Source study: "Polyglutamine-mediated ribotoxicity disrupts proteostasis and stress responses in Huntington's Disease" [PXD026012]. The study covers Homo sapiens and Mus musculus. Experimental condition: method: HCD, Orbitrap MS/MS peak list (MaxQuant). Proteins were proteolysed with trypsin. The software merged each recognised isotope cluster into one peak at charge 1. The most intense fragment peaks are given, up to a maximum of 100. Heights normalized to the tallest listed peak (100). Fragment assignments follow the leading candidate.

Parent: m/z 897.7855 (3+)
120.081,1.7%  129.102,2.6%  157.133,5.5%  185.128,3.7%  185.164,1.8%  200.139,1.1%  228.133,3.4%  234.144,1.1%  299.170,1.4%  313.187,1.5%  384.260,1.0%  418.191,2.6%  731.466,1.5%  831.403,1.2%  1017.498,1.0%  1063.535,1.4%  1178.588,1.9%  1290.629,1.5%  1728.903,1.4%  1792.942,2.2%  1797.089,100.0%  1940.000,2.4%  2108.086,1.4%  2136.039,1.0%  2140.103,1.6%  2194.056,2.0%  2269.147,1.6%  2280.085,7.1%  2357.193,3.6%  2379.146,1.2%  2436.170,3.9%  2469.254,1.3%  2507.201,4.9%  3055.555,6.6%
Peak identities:
418.191 → y4
1290.629 → y11
2136.039 → y18
2280.085 → y20
2379.146 → y21
2436.170 → y22
2507.201 → y23
185.128 → b2
313.187 → b4
157.133 → a2
120.081 → F immonium
Possible identities:
1. AIAGVSGFGYDHLILNVEW[Dioxidation]AKPSTN [0.35]